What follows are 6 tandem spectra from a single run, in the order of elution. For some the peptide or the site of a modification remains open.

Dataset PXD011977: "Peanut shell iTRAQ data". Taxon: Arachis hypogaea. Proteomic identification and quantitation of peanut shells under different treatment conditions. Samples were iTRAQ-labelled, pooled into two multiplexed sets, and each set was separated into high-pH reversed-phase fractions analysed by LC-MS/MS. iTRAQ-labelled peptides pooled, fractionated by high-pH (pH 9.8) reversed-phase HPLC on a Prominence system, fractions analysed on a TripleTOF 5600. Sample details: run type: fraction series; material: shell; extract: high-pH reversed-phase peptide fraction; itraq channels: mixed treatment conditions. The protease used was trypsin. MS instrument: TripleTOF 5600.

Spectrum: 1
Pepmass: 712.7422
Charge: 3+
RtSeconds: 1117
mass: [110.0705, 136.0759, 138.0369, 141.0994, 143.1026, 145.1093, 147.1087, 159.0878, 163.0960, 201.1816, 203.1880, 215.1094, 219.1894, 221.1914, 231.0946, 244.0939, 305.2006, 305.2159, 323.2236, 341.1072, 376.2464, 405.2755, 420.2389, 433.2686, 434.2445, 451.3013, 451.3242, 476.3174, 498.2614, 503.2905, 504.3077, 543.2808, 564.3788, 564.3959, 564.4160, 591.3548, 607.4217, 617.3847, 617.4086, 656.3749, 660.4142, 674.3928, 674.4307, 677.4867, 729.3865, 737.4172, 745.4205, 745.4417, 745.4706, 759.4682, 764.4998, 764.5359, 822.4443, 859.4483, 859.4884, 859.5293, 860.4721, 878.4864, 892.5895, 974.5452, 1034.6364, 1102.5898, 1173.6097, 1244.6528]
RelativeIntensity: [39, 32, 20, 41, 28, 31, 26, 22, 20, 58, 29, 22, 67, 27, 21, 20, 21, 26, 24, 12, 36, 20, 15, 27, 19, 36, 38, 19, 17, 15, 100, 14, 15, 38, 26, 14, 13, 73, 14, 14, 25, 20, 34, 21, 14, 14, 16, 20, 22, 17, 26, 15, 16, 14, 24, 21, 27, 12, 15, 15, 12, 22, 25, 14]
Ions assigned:
b3 504.3077
b4 617.3847
y2 564.3959
y1 451.3242
b1 376.2464
b2 433.2686
b7 860.4721
y4 764.4998
b10 1173.6097
b9 1102.5898
y3 677.4867
b6 745.4417
a2 405.2755
a3 476.3174
y5 892.5895
b11 1244.6528
y7 1034.6364
Potential peptides:
1. [iTRAQ8plex]-AGAIGAN[Deamidated]NQAAQSILK[iTRAQ8plex] [0.55]
2. [iTRAQ8plex]-AGAIGANN[Deamidated]QAAQSILK[iTRAQ8plex] [0.25]
3. [iTRAQ8plex]-AGAIGANNQ[Deamidated]AAQSILK[iTRAQ8plex] [0.20]
Same sequence; the site is what is uncertain.

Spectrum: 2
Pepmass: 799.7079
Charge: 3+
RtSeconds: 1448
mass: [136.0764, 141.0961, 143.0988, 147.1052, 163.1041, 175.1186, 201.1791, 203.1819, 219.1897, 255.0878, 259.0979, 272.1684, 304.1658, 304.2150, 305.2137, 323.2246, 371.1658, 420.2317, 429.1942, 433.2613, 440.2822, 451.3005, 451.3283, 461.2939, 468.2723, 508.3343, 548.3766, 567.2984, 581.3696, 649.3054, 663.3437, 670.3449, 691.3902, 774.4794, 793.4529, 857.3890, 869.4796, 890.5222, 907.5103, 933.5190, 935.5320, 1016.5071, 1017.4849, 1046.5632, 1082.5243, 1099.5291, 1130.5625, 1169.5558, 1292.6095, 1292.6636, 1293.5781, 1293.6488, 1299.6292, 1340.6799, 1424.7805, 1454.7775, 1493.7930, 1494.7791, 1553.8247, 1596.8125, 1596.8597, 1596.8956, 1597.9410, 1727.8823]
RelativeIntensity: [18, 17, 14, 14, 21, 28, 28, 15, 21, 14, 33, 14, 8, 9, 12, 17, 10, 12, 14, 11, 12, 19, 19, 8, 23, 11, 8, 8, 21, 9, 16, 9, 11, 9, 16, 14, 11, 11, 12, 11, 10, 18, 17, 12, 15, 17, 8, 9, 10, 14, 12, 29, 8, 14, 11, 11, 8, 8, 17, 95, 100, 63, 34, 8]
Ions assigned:
y1 175.1186
b7 1099.5291
y9 1082.5243
b5 857.3890
intact tag 305.2137
y10 1169.5558
b9-H2O²⁺ 649.3054
Potential peptides:
1. [iTRAQ8plex]-QHN[Deamidated]GDIEESSSDTFEIQR [0.45]

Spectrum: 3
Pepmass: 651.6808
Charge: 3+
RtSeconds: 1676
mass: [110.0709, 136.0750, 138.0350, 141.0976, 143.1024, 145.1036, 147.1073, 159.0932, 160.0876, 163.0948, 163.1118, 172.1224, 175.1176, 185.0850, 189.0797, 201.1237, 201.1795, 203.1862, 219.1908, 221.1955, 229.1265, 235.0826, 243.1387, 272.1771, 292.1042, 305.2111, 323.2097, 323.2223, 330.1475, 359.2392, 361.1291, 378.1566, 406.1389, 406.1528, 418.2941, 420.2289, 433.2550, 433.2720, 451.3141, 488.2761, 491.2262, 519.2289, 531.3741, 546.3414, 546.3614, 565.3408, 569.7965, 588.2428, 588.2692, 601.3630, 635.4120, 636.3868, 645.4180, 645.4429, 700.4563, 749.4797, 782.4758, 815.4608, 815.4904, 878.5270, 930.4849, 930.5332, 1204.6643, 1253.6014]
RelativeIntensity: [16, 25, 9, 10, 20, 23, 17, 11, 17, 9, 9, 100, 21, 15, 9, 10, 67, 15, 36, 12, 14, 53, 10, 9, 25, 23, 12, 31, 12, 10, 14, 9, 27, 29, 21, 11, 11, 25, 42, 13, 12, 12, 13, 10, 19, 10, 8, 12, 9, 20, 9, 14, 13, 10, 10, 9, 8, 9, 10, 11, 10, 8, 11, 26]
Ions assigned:
b9 1253.6014
intact tag 305.2111
y1 175.1176
y5 601.3630
imm H 110.0709
y2-NH3 229.1265
y4 488.2761
y3 359.2392
y8 930.4849
y7 815.4608
b8²⁺ 569.7965
Potential peptides:
1. [iTRAQ8plex]-HN[Ammonia-loss]GNISLDDVIEIAR [0.20]
2. [iTRAQ8plex]-HNGN[Ammonia-loss]ISLDDVIEIAR [0.20]
Same sequence; the site is what is uncertain.

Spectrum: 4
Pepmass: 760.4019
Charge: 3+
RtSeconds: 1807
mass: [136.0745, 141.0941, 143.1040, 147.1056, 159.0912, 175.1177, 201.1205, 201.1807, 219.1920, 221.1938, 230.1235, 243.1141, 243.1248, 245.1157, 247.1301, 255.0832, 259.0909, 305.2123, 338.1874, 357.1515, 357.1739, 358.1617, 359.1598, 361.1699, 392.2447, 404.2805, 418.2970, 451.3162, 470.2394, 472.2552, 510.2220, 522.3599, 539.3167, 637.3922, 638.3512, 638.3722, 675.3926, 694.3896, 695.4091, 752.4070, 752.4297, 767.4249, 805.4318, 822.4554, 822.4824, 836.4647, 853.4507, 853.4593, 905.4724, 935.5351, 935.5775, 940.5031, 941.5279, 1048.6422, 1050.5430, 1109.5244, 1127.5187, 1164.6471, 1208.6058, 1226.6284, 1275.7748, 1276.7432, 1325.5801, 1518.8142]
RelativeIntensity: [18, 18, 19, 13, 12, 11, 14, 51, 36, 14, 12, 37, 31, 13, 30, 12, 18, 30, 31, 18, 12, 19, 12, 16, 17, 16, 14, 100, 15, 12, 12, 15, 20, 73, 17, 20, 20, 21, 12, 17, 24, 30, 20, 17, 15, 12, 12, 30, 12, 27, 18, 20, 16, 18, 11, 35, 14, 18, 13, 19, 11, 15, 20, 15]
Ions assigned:
y1 451.3162
y2 637.3922
b8-H2O 1109.5244
y4 853.4593
b4 767.4249
intact tag 305.2123
y3 752.4297
b2 539.3167
y5 940.5031
b3 638.3722
b9 1226.6284
b1 392.2447
b9-H2O 1208.6058
imm W 159.0912
Potential peptides:
1. [iTRAQ8plex]-SFVESN[Deamidated]GTVLSTN[Deamidated]WK[iTRAQ8plex] [0.95]

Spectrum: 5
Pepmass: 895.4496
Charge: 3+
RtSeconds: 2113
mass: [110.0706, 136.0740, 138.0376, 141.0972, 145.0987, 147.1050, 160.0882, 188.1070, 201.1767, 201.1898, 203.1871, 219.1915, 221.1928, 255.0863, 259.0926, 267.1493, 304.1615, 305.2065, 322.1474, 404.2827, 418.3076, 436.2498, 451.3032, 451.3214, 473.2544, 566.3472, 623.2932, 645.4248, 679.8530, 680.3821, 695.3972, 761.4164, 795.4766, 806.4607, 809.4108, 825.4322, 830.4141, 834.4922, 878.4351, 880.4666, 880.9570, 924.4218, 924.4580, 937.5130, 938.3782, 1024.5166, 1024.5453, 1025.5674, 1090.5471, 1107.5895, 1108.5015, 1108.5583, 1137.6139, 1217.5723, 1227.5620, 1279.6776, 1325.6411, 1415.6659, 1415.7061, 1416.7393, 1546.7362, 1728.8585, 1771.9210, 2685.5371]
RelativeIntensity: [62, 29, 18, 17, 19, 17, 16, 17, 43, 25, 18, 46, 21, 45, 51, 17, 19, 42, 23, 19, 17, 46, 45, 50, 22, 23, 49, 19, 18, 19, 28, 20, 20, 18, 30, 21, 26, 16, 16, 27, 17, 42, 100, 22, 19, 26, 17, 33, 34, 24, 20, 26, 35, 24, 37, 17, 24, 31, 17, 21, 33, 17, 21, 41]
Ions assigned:
b5 924.4580
imm H 110.0706
y1 451.3214
b8²⁺ 623.2932
b1 436.2498
b8-H2O 1227.5620
y7 1137.6139
b11 1546.7362
b4 809.4108
y3 695.3972
y13²⁺ 880.4666
b12²⁺ 830.4141
y2 566.3472
y5 937.5130
b3 680.3821
b9²⁺ 679.8530
y6 1024.5453
b10 1415.7061
b13-H2O 1728.8585
Potential peptides:
1. [iTRAQ8plex]-MMLEDPSHLGMISLEEDK[iTRAQ8plex] picked at isotope +1 [0.99]

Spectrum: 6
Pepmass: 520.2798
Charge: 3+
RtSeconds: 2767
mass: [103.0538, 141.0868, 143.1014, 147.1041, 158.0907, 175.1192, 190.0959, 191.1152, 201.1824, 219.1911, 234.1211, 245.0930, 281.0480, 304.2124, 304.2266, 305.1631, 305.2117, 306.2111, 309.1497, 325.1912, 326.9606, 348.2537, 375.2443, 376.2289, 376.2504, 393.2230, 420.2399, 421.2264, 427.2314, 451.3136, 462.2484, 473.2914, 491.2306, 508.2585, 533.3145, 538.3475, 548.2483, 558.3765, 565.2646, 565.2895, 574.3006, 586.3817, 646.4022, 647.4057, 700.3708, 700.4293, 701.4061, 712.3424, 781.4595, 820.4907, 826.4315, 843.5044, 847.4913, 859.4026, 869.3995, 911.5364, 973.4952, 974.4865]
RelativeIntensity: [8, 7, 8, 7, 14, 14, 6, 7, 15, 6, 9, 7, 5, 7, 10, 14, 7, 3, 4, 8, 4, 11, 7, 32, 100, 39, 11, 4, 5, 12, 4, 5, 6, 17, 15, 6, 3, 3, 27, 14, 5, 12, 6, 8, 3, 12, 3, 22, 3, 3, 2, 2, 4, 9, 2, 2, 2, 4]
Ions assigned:
b1 376.2504
y3 393.2230
y5 565.2646
y6 712.3424
y4 508.2585
y1-NH3 158.0907
y1 175.1192
y2-NH3 305.1631
b3 586.3817
b4 700.4293
a1 348.2537
y7 859.4026
intact tag 305.2117
y4-NH3 491.2306
b5 847.4913
y5-NH3 548.2483
Potential peptides:
1. [iTRAQ8plex]-APLNFFGN[Deamidated]AFR [0.99]